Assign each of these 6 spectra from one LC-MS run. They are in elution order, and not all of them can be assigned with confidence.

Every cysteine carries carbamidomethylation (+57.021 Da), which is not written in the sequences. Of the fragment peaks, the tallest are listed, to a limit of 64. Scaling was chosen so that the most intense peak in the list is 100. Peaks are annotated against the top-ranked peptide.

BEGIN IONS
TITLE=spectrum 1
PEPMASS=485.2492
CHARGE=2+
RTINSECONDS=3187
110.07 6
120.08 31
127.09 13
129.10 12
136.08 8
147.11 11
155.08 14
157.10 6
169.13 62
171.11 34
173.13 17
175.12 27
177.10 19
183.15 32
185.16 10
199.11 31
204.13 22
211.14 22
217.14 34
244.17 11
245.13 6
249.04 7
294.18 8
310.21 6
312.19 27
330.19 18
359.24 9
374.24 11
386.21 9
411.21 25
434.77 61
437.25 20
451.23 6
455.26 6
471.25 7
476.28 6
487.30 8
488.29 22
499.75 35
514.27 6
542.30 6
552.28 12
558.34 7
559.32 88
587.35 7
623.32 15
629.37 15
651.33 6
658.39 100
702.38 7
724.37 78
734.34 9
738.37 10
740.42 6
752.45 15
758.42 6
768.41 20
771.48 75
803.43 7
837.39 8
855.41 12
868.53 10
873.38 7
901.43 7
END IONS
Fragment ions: immonium Y at 136.08, y1 at 175.12, a2 at 217.14, b2 at 245.13, y3 at 437.25, y4 at 552.28, y5 at 623.32, y6 at 724.37, y7-18 at 837.39, y7 at 855.41
Leading candidate: LMTADYVR with an M+1 precursor (prob. 99%)
Modified residues: none
Taxon: Mycobacterium tuberculosis
Neutral mass: 968.484 Da (M+1 peak)

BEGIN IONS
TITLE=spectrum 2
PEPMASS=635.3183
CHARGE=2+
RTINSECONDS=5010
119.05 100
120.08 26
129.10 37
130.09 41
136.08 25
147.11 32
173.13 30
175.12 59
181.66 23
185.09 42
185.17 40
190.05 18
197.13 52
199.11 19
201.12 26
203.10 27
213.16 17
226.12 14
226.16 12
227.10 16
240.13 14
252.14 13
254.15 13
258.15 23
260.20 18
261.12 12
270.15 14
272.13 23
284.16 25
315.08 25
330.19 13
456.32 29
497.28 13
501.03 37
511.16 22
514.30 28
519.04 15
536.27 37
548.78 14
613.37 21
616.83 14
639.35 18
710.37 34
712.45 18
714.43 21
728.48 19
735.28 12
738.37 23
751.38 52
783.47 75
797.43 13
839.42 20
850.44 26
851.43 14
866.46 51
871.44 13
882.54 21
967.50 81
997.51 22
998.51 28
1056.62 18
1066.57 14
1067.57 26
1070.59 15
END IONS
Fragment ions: immonium F at 120.08, immonium Y at 136.08, y1 at 175.12, b3 at 272.13, y6 at 751.38, y7 at 850.44, y8 at 997.51, y8 M+1 at 998.51
Leading candidate: DGVFVGYQLDR with an M+1 precursor (prob. 65%)
Neutral mass: 1268.622 Da (M+1 peak)

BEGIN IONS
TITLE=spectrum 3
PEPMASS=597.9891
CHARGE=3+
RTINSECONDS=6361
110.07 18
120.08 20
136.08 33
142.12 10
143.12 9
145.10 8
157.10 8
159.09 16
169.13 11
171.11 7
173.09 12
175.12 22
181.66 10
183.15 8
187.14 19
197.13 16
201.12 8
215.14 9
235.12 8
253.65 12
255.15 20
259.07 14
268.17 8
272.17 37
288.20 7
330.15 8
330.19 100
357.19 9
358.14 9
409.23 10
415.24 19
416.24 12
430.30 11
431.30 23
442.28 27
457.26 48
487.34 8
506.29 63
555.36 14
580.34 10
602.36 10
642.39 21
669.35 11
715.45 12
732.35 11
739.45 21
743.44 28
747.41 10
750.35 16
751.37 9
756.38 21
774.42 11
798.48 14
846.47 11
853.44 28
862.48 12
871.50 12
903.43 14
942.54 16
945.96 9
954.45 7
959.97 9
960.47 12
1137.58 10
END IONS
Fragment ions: immonium F at 120.08, y1 at 175.12, y2-17 at 255.15, b2-18 at 259.07, GLP internal at 268.17, y2 at 272.17, b3-18 at 358.14, y4 at 442.28, y5 at 555.36, y6 at 642.39, b6-18 at 732.35, y7 at 743.44, b6 at 750.35, y8 at 871.50, b8-17 at 903.43, y9 at 942.54
Leading candidate: EM(+15.99)VLNFVAQTSLGLPR with an M+1 precursor (prob. 99%)
Modified residues: oxidation on M2
Taxon: Mycobacterium tuberculosis
Neutral mass: 1790.945 Da (M+1 peak)

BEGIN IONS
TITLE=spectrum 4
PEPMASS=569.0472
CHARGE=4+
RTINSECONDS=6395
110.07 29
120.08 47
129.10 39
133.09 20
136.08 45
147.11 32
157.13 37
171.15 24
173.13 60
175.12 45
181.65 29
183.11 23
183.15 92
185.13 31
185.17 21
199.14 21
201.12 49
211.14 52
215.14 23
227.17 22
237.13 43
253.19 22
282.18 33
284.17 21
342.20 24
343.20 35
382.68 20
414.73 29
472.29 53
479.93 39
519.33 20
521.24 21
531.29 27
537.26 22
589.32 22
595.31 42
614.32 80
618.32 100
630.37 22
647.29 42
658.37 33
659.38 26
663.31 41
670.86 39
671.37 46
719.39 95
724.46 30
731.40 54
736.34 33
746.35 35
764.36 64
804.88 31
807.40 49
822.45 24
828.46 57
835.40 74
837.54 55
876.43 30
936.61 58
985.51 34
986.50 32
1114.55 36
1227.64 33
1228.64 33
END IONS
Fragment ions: y1-18 at 129.10, immonium Y at 136.08, y1 at 147.11, APL internal at 282.18, b6(2+) at 382.68, y11(3+) at 479.93, y9(2+) at 614.32, y5 at 659.38, b5 at 663.31, y10(2+) at 670.86, y10(2+) M+1 at 671.37, y11(2+) at 719.39, b6-18 at 746.35, b6 at 764.36, b13(2+) at 807.40, y6 at 822.45, b7 at 835.40, y7 at 985.51, y8 at 1114.55, y9 at 1227.64, y9 M+1 at 1228.64
Leading candidate: VYRDETAPLLEYYRDQLK with an M+1 precursor (prob. 99%)
Modified residues: none
Taxon: Mycobacterium tuberculosis
Neutral mass: 2272.160 Da (M+1 peak)

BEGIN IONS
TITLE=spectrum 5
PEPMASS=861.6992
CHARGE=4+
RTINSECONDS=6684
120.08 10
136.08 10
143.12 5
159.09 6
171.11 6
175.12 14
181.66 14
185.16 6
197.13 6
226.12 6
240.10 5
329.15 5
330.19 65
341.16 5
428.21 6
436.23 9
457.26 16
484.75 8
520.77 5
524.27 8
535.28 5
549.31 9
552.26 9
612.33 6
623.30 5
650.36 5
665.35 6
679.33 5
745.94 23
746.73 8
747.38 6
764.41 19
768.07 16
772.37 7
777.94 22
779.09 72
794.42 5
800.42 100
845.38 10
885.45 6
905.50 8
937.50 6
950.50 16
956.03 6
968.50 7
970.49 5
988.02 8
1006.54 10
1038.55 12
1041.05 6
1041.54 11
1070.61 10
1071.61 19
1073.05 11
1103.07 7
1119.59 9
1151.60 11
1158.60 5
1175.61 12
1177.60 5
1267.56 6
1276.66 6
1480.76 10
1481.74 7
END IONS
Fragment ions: immonium F at 120.08, a2 at 143.12, b2 at 171.11, y1 at 175.12, AEQ internal at 329.15, b4 at 428.21, y4 at 436.23, b5-17 at 524.27, y5 at 549.31, PVM(+15.99)AH internal at 552.26, b6 at 612.33, y6 at 650.36, y7-17 at 747.38, y7 at 764.41, b7 at 772.37, b8 at 885.45, y9 at 950.50, y20-64(2+) at 1041.05, y20(2+) at 1073.05, y11-17 at 1158.60, y11 at 1175.61, y12 at 1276.66, y14 at 1480.76
Leading candidate: VAEQIACLTAAGIPVM(+15.99)AHIGFTPQSVNTLGGFR with an M+1 precursor (prob. 90%)
Modified residues: oxidation on M16
Taxon: Mycobacterium tuberculosis
Neutral mass: 3442.768 Da (M+1 peak)

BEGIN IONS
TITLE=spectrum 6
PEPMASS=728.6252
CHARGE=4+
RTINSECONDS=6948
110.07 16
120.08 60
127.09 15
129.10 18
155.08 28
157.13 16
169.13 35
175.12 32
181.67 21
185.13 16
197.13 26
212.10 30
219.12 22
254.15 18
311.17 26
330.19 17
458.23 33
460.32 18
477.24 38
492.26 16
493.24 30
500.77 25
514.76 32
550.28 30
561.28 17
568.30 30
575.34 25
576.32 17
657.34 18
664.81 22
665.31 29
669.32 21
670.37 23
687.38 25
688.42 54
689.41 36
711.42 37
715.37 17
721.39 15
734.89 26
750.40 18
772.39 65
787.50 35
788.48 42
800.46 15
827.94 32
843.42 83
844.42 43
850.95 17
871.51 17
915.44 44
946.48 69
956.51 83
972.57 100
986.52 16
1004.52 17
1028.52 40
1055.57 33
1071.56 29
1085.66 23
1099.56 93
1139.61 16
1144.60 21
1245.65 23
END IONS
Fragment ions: immonium H at 110.07, immonium F at 120.08, y1 at 175.12, GPV internal at 254.15, PNV internal at 311.17, b5-18 at 492.26, b5-17 at 493.24, y5 at 568.30, b6 at 657.34, y6 at 715.37, y13(2+) at 721.39, y7 at 772.39, y16(2+) at 850.95, y9 at 956.51, y10 at 1055.57, y11 at 1245.65
Leading candidate: QAPNVFSVDGPVTTGPVW(+3.99)VLAGFGAQHR (prob. 40%)
Neutral mass: 2910.472 Da

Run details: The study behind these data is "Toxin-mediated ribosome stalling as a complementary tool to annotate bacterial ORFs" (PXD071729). The sample derives from Mycobacterium tuberculosis H37Rv. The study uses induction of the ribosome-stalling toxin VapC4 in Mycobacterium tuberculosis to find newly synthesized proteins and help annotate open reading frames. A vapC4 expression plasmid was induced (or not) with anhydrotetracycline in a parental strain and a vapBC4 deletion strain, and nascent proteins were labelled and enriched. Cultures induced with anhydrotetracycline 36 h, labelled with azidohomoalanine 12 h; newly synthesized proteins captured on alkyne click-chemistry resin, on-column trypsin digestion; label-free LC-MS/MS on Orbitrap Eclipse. For digestion, trypsin was used. Mass spectrometer used: Orbitrap Eclipse.